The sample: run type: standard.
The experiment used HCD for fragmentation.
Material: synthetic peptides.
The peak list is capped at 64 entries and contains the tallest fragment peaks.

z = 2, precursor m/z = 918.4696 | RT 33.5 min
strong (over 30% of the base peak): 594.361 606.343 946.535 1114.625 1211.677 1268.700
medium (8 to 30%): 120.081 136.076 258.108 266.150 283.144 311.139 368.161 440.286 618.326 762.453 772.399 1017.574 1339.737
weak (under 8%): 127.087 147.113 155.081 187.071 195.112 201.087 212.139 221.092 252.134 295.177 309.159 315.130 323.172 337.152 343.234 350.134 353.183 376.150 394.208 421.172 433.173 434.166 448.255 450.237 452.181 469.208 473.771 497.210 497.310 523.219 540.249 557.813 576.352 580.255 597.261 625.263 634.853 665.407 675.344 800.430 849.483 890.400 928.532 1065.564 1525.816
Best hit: FYGEAGPPAPSPAPGPPVK 99%
Mass error: -0.4 ppm | Observed mass: 1834.925 Da | Residues whose order the peaks leave open: F1-Y2, P12-A13, P17-V18
Explained peaks: 120.081 = imm(F); 127.087 = internal-GP-CO; 136.076 = imm(Y); 147.113 = y1; 155.081 = internal-GP; 187.071 = internal-GE; 195.112 = internal-PP; 201.087 = internal-EA; 221.092 = internal-YG; 252.134 = internal-GPP; 258.108 = internal-GEA; 266.150 = internal-PPA; 283.144 = a2; 311.139 = b2; 315.130 = internal-GEAG; 323.172 = internal-AGPP; 343.234 = y3; 350.134 = internal-YGE; 353.183 = internal-PAPS; 368.161 = b3; 421.172 = internal-YGEA; 440.286 = y4; 448.255 = internal-PGPPV; 450.237 = internal-PPAPS; 473.771 = y10 2+; 497.310 = y5; 557.813 = y12 2+; 594.361 = y6; 606.343 = y13 2+; 625.263 = b6; 634.853 = y14 2+; 762.453 = y8; 849.483 = y9; 890.400 = b9; 928.532 = y10-H2O; 946.535 = y10; 1017.574 = y11; 1114.625 = y12; 1211.677 = y13; 1268.700 = y14; 1339.737 = y15